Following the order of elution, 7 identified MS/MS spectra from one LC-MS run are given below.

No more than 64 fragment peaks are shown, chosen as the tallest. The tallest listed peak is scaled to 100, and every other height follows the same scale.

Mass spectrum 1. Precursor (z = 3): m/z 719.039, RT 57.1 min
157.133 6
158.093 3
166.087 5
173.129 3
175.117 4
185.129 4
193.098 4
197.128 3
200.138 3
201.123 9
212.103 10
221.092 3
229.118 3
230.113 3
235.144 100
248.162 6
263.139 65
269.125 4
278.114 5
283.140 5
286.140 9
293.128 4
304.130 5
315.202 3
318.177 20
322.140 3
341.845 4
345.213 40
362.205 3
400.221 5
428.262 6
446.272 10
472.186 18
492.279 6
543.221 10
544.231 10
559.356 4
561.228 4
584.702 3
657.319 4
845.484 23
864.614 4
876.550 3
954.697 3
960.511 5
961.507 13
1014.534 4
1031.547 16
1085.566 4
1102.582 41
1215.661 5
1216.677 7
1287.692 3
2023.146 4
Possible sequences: {"VYVEGYGTAIAADTGGAIKGNK": "very likely"}
Calculated monoisotopic mass: 2154.0957 Da | Share of listed intensity explained: 66% | Measured neutral mass: 2154.095 Da
Marked peaks: int(AI-CO) at 157.133, int(AI) at 185.129, int(GY-CO) at 193.098, int(VE-CO) at 201.123, int(GTA-H2O) at 212.103, int(GY) at 221.092, int(VE) at 229.118, int(GTA) at 230.113, a2 at 235.144, b2 at 263.139, int(GYG) at 278.114, int(VEG) at 286.140, int(YGT-H2O) at 304.130, y3 at 318.177, int(YGT) at 322.140, b3 at 362.205, y4-H2O at 428.262, y4 at 446.272, y5 at 559.356, y9 at 845.484, y10 at 960.511, y11 at 1031.547, y12-NH3 at 1085.566, y12 at 1102.582, y13 at 1215.661

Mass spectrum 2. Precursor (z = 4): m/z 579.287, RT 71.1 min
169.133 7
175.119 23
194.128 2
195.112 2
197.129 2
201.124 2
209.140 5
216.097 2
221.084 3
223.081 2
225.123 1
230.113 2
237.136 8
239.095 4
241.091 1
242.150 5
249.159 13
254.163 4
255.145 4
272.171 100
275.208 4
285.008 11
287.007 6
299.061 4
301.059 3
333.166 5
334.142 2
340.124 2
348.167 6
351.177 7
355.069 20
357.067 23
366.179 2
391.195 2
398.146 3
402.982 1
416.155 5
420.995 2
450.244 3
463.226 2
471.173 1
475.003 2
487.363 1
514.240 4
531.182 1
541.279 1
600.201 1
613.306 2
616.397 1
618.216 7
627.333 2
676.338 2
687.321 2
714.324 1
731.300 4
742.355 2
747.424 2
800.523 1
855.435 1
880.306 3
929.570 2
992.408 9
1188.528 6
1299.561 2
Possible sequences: {"LYNVHVEPVGGFLSDHYDPR": "very likely"}
Calculated monoisotopic mass: 2313.1178 Da | Share of listed intensity explained: 55% | Protein: Neutral zinc metallopeptidase family protein (BG04_3675, A0A0B6AHD3) | Measured neutral mass: 2313.119 Da
Marked peaks: int(PV-CO) at 169.133, y1 at 175.119, int(PV) at 197.129, int(LS) at 201.124, int(VH-CO) at 209.140, int(VH) at 237.136, a2 at 249.159, y2-H2O at 254.163, y2-NH3 at 255.145, y2 at 272.171, int(SDH) at 340.124, int(HVE-H2O) at 348.167, int(NVH) at 351.177, int(HVE) at 366.179, b3 at 391.195, int(DHY) at 416.155, int(NVHV) at 450.244, int(YNVH) at 514.240, int(DHYD) at 531.182, y5 at 687.321, b7 at 855.435

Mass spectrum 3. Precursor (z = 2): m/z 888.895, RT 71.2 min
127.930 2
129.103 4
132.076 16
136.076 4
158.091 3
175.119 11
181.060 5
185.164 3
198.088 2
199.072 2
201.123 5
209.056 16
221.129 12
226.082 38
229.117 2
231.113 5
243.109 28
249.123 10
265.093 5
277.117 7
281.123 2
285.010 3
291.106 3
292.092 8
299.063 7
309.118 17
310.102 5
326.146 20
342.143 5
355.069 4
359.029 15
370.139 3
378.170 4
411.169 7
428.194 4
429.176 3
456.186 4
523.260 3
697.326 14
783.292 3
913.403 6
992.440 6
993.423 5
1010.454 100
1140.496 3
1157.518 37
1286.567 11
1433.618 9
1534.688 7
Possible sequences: {"NQTFEFPSESSFSNR": "near certain"}
Calculated monoisotopic mass: 1775.7751 Da | Share of listed intensity explained: 68% | Protein: Alpha-glucosidase (gsj, A0A0B6ALM8) | Measured neutral mass: 1775.775 Da
Marked peaks: y1-NH3 at 158.091, y1 at 175.119, int(TF-CO) at 221.129, b2-NH3 at 226.082, int(TF-H2O) at 231.113, b2 at 243.109, int(TF) at 249.123, int(FE) at 277.117, b3-H2O at 326.146, y4 at 523.260, y6 at 697.326, y8 at 913.403, y9-H2O at 992.440, y9-NH3 at 993.423, y9 at 1010.454, y10-NH3 at 1140.496, y10 at 1157.518, y11 at 1286.567, y12 at 1433.618, y13 at 1534.688

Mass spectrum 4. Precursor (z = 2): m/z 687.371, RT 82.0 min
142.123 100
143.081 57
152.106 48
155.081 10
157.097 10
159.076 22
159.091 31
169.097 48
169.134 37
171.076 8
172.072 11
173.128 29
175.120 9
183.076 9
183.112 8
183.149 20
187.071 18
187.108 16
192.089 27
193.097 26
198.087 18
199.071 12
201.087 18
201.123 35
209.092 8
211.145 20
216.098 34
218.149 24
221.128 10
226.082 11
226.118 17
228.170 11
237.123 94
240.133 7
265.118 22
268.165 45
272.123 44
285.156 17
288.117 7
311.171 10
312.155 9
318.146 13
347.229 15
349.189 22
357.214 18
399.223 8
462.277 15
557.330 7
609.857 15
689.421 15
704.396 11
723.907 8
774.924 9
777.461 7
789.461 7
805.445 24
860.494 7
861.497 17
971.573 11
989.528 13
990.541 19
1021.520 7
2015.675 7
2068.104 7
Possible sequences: {"AAEIEADVILMAK": "near certain"}
Calculated monoisotopic mass: 1372.7272 Da | Share of listed intensity explained: 17% | Protein: Uridylate kinase (pyrH, A0A0B6AJC7) | Measured neutral mass: 1372.727 Da
Marked peaks: b2 at 143.081, y2-NH3 at 201.123, y2 at 218.149, b3 at 272.123, y3 at 349.189, y4 at 462.277, y7 at 789.461, y8 at 860.494, y9 at 989.528

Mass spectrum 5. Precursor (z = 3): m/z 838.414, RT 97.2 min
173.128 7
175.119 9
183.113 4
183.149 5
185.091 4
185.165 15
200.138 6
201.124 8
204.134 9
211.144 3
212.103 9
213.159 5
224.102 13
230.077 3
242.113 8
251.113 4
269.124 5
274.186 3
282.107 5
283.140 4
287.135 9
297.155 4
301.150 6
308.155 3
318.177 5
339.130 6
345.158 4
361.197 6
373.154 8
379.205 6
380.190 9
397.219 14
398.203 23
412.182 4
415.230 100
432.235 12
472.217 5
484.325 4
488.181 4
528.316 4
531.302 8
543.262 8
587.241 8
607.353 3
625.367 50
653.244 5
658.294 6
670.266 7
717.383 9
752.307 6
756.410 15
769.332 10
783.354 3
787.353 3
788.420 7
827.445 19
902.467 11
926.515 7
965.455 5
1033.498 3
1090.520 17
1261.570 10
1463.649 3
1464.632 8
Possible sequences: {"VTIDNDELTVDPSGMVAMPLPNGK": "very likely"}
Calculated monoisotopic mass: 2512.2189 Da | Share of listed intensity explained: 59% | Protein: UDP-N-acetylglucosamine 1-carboxyvinyltransferase (murA, A0A0B6AHJ7) | Measured neutral mass: 2512.220 Da
Marked peaks: a2 at 173.128, b2-H2O at 183.113, int(PL-CO) at 183.149, int(PS) at 185.091, b2 at 201.124, y2 at 204.134, int(PL) at 211.144, int(PN) at 212.103, int(PSG-H2O) at 224.102, int(DN) at 230.077, int(PSG) at 242.113, int(PNG) at 269.124, y3-NH3 at 301.150, y3 at 318.177, int(PSGM) at 373.154, y4-H2O at 397.219, y4-NH3 at 398.203, y4 at 415.230, y5 at 528.316, int(PSGMVA) at 543.262, y6 at 625.367, y7 at 756.410, b7-H2O at 769.332, b7 at 787.353, y8 at 827.445, y9 at 926.515

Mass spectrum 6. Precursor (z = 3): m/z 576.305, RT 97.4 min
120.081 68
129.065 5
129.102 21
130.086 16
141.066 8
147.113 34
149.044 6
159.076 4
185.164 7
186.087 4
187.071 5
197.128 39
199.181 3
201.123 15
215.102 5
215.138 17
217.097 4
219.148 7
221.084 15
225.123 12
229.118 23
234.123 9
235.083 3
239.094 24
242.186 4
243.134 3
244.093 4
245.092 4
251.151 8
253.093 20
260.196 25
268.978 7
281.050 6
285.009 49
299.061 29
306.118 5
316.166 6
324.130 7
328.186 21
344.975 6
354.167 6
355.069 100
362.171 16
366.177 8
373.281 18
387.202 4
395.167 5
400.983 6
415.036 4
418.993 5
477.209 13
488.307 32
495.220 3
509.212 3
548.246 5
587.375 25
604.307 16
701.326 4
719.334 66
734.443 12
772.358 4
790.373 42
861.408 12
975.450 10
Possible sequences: {"ELELHDAANFVDLLK": "near certain"}
Calculated monoisotopic mass: 1725.8938 Da | Share of listed intensity explained: 60% | Protein: Acetyltransferase domain protein (BG04_4970, A0A0B6ARV8) | Measured neutral mass: 1725.893 Da
Marked peaks: Imm-F at 120.081, y1-H2O at 129.102, y1-NH3 at 130.086, y1 at 147.113, int(DA-CO) at 159.076, int(AN) at 186.087, int(DA) at 187.071, int(DL-CO) at 201.123, int(VD) at 215.102, a2 at 215.138, b2-H2O at 225.123, int(DL) at 229.118, y2-H2O at 242.186, b2 at 243.134, int(LH) at 251.151, int(HD) at 253.093, y2 at 260.196, int(HDA) at 324.130, int(VDL) at 328.186, b3-H2O at 354.167, int(FVD) at 362.171, int(LHD) at 366.177, y3 at 373.281, int(HDAA) at 395.167, y4 at 488.307, int(ELHD) at 495.220, y5 at 587.375, b5-H2O at 604.307, b6-H2O at 719.334, y6 at 734.443, b7-H2O at 790.373, b8-H2O at 861.408, b9-H2O at 975.450

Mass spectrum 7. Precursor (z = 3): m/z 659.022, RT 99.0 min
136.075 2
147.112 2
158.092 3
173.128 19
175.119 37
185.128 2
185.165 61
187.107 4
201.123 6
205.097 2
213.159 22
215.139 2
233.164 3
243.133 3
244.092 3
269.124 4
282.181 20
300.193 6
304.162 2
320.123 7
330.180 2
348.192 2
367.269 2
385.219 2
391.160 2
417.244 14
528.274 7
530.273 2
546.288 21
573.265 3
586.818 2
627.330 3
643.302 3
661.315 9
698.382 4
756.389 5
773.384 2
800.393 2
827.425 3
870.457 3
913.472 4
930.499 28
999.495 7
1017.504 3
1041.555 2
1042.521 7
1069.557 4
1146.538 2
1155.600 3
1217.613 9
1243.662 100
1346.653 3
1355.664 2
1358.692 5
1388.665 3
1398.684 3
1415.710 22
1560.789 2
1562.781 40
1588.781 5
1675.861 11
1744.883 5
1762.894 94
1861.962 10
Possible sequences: {"IVSLFGDALELRDEIER": "near certain"}
Calculated monoisotopic mass: 1974.0422 Da | Share of listed intensity explained: 89% | Protein: tRNA 5-hydroxyuridine methyltransferase (trmR, A0A0B6AG51) | Measured neutral mass: 1974.044 Da
Marked peaks: y1-NH3 at 158.092, int(SL-CO) at 173.128, y1 at 175.119, int(AL) at 185.128, a2 at 185.165, int(VS) at 187.107, int(SL) at 201.123, int(FG) at 205.097, b2 at 213.159, int(LE-CO) at 215.139, int(LE) at 243.133, int(GDA) at 244.092, b3-H2O at 282.181, b3 at 300.193, y2 at 304.162, int(FGD) at 320.123, int(SLF-H2O) at 330.180, int(SLF) at 348.192, int(LRD) at 385.219, int(FGDA) at 391.160, y3 at 417.244, y4-H2O at 528.274, y8++ at 530.273, y4 at 546.288, y9++ at 586.818, y5-H2O at 643.302, y5 at 661.315, y13-NH3++ at 773.384, y6-NH3 at 800.393, y7-NH3 at 913.472, y7 at 930.499, y8-NH3 at 1042.521, y9-NH3 at 1155.600, y10 at 1243.662, y11 at 1358.692, y12-NH3 at 1398.684, y12 at 1415.710, y13 at 1562.781, y14 at 1675.861, y15-H2O at 1744.883, y15 at 1762.894, y16 at 1861.962

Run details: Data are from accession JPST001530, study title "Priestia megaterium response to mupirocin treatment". organism=Priestia megaterium NBRC 15308 = ATCC 14581. The study examines the expression of two isoleucyl-tRNA synthetase genes (ileS1, constitutive; ileS2, stress-induced and conferring mupirocin resistance) in Priestia megaterium. Cells were grown under control conditions and with mupirocin, and their proteomes were analysed. The sample: strain: NBRC 15308 (ATCC 14581). Enzyme: trypsin. Which instrument? Q Exactive.